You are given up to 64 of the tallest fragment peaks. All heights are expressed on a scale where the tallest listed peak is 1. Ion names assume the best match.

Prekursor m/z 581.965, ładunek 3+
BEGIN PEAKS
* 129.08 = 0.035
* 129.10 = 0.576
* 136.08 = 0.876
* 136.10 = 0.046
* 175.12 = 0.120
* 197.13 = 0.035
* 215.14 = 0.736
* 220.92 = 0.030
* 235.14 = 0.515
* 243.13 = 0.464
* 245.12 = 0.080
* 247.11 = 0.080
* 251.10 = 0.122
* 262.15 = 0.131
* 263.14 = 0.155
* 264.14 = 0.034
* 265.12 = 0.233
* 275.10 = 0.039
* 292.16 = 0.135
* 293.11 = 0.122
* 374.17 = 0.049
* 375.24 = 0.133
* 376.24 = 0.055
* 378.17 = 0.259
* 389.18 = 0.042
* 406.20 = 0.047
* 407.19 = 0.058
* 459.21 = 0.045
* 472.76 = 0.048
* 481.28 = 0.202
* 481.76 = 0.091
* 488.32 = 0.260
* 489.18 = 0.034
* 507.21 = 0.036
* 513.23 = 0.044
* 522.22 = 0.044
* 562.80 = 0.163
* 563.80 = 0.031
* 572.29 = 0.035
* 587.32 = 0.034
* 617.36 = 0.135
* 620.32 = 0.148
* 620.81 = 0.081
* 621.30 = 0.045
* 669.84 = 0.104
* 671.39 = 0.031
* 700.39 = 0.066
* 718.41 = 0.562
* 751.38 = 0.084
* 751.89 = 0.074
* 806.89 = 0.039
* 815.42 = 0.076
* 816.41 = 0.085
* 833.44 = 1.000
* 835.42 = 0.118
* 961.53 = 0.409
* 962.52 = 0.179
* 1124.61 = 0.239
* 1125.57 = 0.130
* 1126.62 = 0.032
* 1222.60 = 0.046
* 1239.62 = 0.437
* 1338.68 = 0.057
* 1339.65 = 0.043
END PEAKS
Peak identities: y7 (833.44); immonium Y (136.08); a2 (215.14); y6 (718.41); YV-CO internal (235.14); b2 (243.13); y10 (1239.62); y8 (961.53); y4 (488.32); YVD internal (378.17); y8²⁺ (481.28); y9²⁺ (562.80); YV internal (263.14); y10²⁺ (620.32); YK internal (292.16); y5 (617.36); y3 (375.24); y2 (262.15); y1 (175.12); y11²⁺ (669.84); y7-NH3 (816.41); y12²⁺ (751.38); y2-NH3 (245.12); y7-H2O (815.42); y6-H2O (700.39); y11 (1338.68); y8-NH3²⁺ (472.76); b3 (406.20); y10-NH3 (1222.60); DTEL internal (459.21); DYKD internal (522.22); y13-H2O²⁺ (806.89); EYVD internal (507.21)
Putative IDs:
#1 IEYVDYKDTELLSR (prob. 99%)
Mods: none | Elemental formula: C78H122N18O27 | Calculated mass: 1742.8727 Da | Share of listed intensity explained: 73% | Backbone bonds with an ion: 12 of 13 | Residues whose order the peaks leave open: I1-E2

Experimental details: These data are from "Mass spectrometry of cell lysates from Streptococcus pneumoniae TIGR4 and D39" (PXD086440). The study covers Streptococcus pneumoniae TIGR4 and Streptococcus pneumoniae D39. Cell lysates of Streptococcus pneumoniae strains TIGR4, a TIGR4 prp deletion mutant and D39 were fractionated by size-exclusion chromatography to identify an unknown protease. Protein bands from SDS-PAGE of the collected fractions were excised and identified by LC-MS/MS. Sample details: strain: D39; genotype: wild type; material: cell lysate; extract: size-exclusion fractions 4-5, >10 kDa, SDS-PAGE band. The proteins had been digested by trypsin. Fragmentation was carried out by HCD, with Q Exactive HF as the instrument.